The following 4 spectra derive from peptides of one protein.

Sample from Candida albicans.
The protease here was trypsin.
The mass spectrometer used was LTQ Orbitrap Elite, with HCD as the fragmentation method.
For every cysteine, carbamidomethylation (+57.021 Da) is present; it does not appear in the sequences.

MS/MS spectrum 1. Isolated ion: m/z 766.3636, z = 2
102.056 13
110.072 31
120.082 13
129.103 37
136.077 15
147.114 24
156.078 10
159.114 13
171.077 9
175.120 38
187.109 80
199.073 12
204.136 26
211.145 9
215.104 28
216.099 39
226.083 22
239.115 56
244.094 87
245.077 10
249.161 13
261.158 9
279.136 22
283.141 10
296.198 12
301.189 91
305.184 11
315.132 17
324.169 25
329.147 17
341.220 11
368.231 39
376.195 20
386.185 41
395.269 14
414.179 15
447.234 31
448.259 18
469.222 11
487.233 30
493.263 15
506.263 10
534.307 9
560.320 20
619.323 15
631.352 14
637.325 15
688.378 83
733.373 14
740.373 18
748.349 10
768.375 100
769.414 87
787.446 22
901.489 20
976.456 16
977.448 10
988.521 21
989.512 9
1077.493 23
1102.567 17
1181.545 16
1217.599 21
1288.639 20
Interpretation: NEADNSNVGALASNR
Confidence: high
Not ruled out: none
Peak annotations: 102.06: immonium E | 175.12: y1 | 216.10: a2 | 226.08: b2-H2O | 244.09: b2 | 315.13: b3 | 341.22: int(VGAL) | 376.20: y3 | 447.23: y4 | 560.32: y5 | 631.35: y6 | 688.38: y7 | 787.45: y8 | 901.49: y9 | 988.52: y10 | 1102.57: y11 | 1217.60: y12 | 1288.64: y13

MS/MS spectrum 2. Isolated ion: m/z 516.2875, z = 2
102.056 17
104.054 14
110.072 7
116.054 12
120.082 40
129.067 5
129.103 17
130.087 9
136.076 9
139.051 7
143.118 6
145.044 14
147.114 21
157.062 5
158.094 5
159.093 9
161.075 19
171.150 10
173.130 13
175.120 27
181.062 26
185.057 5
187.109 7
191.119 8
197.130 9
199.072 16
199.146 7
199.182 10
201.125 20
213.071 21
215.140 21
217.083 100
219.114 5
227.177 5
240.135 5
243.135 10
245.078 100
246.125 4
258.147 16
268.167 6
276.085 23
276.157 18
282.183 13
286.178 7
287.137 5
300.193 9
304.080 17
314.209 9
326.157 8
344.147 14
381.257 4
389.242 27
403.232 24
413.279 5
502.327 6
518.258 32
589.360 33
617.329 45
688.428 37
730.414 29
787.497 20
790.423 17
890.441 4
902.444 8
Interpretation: DEVVSILEK
Confidence: high
Not ruled out: none
Peak annotations: 102.06: immonium E | 129.10: y1-H2O | 130.09: y1-NH3 | 147.11: y1 | 217.08: a2 | 245.08: b2 | 258.15: y2-H2O | 276.16: y2 | 282.18: int(VSI-H2O) | 286.18: y5-H2O^2+ | 300.19: int(VSI) | 314.21: int(SIL) | 344.15: b3 | 389.24: y3 | 413.28: int(VSIL) | 502.33: y4 | 589.36: y5 | 688.43: y6 | 787.50: y7

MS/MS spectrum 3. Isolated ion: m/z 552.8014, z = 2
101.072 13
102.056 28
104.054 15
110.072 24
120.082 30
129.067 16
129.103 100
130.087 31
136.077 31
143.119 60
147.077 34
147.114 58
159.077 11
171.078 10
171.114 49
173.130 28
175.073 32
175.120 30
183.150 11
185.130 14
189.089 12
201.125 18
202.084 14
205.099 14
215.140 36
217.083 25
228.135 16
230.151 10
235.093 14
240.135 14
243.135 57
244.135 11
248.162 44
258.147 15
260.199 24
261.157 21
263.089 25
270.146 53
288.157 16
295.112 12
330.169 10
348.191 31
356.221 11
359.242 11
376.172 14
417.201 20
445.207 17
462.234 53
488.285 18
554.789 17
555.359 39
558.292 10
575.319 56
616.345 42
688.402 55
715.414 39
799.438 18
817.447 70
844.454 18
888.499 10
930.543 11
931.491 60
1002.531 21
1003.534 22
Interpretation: SSIEIINSNK
Confidence: high
Not ruled out: none
Peak annotations: 102.06: immonium E | 129.10: y1-H2O | 130.09: y1-NH3 | 147.08: a2 | 147.11: y1 | 175.07: b2 | 261.16: y2 | 270.15: b3-H2O | 288.16: b3 | 330.17: int(SIE) | 348.19: y3 | 356.22: int(IEI) | 417.20: b4 | 445.21: y4-NH3 | 462.23: y4 | 558.29: y5-NH3 | 575.32: y5 | 688.40: y6 | 799.44: y7-H2O | 817.45: y7 | 844.45: b8
Probable co-eluting peptide: VASEVQELAR (2+, m/z 551.30): 171.11: b2 | 175.12: y1 | 258.15: b3 | 359.24: y3 | 488.29: y4 | 616.35: y5 | 715.41: y6 | 931.49: y8 | 1002.53: y9

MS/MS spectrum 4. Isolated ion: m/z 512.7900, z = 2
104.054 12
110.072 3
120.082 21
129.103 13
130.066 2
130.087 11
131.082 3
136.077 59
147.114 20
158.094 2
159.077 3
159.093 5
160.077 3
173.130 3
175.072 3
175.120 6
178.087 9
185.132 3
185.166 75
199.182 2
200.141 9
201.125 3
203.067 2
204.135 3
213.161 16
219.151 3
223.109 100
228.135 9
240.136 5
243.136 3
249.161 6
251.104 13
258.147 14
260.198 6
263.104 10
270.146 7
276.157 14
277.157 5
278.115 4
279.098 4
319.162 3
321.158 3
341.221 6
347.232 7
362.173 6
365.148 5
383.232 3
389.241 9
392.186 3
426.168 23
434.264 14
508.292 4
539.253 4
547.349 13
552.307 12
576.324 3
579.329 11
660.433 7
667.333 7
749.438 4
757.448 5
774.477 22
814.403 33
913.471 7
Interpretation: SYNLLSSIK
Confidence: high
Not ruled out: none
Peak annotations: 129.10: y1-H2O | 130.09: y1-NH3 | 136.08: immonium Y | 147.11: y1 | 223.11: a2 | 251.10: b2 | 260.20: y2 | 341.22: int(NLL) | 347.23: y3 | 365.15: b3 | 434.26: y4 | 547.35: y5 | 660.43: y6 | 757.45: y7-NH3 | 774.48: y7

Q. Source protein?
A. Eukaryotic translation initiation factor 3 subunit C (NIP1, Q5AML1).

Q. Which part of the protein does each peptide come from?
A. SSIEIINSNK (109-118), NEADNSNVGALASNR (232-246), SYNLLSSIK (681-689), DEVVSILEK (741-749).

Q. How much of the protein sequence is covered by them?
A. Together they cover 43 out of 874 residues (5%).